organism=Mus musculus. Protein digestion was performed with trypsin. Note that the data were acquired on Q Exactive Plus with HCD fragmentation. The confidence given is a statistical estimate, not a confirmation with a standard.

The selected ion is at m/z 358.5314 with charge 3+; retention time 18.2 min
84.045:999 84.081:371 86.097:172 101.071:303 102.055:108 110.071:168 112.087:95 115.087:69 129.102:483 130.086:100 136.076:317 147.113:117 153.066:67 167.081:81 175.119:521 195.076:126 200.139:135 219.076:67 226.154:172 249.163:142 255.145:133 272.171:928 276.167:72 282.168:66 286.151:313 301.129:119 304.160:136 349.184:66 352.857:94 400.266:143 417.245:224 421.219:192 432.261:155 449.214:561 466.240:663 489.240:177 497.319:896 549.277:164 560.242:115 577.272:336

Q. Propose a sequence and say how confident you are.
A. {"REYQPKPR": "90%"}

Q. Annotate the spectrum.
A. 175.119 [y1] | 272.171 [y2] | 400.266 [y3] | 497.319 [y4] | 249.163 [y4++] | 286.151 [b2] | 449.214 [b3] | 577.272 [b4] | 255.145 [y2-NH3] | 560.242 [b4-NH3] | 421.219 [a3] | 549.277 [a4] | 352.857 [p-NH3+++] | 226.154 [PK internal] | 84.045 [Imm-E-H2O] | 84.081 [Imm-K-NH3] | 101.071 [Imm-Q] | 102.055 [Imm-E] | 112.087 [Imm-R-NH3] | 136.076 [Imm-Y]

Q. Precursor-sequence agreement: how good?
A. The theoretical value, m/z 358.5332, yields a relative error of -5.0 ppm.

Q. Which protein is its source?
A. Endophilin-A1 (Sh3gl2, Q62420), residues 253 to 260.

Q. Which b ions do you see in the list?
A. b2, b3 and b4.